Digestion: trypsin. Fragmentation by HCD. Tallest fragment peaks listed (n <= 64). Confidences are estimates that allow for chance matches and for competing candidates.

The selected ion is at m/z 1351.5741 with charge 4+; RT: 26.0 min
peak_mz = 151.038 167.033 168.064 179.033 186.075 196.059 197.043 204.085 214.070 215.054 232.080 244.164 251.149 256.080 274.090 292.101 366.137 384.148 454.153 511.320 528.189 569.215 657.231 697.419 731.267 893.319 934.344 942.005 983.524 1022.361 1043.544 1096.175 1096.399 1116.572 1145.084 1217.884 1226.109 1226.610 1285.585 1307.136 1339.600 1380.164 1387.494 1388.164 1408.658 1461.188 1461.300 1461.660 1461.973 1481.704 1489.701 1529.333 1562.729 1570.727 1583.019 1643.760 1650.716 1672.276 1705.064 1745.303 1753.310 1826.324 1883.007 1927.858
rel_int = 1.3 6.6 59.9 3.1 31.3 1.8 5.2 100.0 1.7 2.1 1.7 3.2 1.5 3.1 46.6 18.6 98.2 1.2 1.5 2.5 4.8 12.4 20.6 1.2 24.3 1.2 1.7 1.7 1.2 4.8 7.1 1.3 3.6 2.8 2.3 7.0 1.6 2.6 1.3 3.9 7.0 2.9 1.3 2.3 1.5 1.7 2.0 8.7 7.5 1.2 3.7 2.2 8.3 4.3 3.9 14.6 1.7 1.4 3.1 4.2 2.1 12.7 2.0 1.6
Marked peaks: y2 at 244.16, y5 at 511.32, y7 at 697.42, b2 at 251.15, HexNAc-2H2O oxonium at 168.06, HexNAc-H2O oxonium at 186.08, HexNAc oxonium at 204.09, NeuAc-H2O oxonium at 274.09, NeuAc oxonium at 292.10, HexHexNAc oxonium at 366.14, Hex2HexNAc oxonium at 528.19, HexHexNAcNeuAc oxonium at 657.23, Y0++ at 942.01, Y1++ at 1043.54, Y1+Fuc++ at 1116.57, Y2++ at 1145.08, Y3++ at 1226.11, Y4++ at 1307.14, Y5++ at 1388.16, Y0 at 1883.01, Y3++ isotope at 1226.61
Candidate: LHINHNNLTESVGPLPK plus an N-glycan near 3518 Da; its composition is open, taking the precursor as the M+2 isotope peak
Conf.: probable